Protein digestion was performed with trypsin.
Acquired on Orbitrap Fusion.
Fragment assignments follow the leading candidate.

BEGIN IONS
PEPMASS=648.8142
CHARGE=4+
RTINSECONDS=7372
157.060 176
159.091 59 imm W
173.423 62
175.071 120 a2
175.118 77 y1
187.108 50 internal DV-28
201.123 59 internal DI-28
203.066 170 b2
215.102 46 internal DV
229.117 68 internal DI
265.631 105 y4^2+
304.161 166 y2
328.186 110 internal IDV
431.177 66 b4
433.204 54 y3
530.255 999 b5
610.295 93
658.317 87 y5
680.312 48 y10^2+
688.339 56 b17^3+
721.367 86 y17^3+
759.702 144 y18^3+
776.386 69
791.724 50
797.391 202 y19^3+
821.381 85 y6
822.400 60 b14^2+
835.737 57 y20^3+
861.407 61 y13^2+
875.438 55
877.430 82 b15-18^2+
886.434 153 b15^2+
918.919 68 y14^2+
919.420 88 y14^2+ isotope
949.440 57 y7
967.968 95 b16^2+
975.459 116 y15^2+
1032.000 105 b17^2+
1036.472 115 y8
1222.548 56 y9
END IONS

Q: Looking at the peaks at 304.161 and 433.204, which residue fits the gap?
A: Between the peaks lies a gap of 129.043, matching glutamate (E), for which the residue mass is 129.043.

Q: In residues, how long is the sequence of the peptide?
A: The peptide is 21 residues long.

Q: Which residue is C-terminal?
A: Arginine, symbol R.

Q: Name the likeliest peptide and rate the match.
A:
1. SDIDVLLDKYAHWSQYQPEER - high, 99%